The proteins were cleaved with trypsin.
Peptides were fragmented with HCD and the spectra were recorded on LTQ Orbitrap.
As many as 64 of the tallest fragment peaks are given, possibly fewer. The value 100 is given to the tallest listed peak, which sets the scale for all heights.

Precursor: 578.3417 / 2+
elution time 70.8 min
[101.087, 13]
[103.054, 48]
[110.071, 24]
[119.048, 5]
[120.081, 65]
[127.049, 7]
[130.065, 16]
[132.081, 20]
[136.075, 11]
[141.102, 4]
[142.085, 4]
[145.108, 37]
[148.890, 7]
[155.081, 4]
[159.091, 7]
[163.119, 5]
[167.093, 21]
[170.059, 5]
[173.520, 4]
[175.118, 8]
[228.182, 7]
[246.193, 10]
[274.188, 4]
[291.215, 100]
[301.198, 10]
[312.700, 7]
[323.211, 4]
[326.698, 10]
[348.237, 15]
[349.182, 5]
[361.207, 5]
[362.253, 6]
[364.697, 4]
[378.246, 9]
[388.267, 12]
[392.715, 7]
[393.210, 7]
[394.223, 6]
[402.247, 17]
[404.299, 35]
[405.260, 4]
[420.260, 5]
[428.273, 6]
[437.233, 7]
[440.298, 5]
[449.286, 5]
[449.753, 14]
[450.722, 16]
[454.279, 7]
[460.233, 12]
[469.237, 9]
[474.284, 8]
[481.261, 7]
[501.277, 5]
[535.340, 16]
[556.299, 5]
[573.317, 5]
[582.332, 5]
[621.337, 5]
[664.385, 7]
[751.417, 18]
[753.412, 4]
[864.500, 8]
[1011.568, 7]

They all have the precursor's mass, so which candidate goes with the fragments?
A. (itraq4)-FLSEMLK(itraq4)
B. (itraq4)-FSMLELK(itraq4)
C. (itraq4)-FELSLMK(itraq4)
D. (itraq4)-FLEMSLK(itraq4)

A fits best.

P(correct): 0.99
Annotated peaks: 291.215: y1, 404.299: y2, 535.340: y3, 664.385: y4, 751.417: y5, 864.500: y6, 405.260: b2, 621.337: b4, 274.188: y1-NH3, 474.284: b3-H2O, 120.081: Imm-F, 145.108: whole tag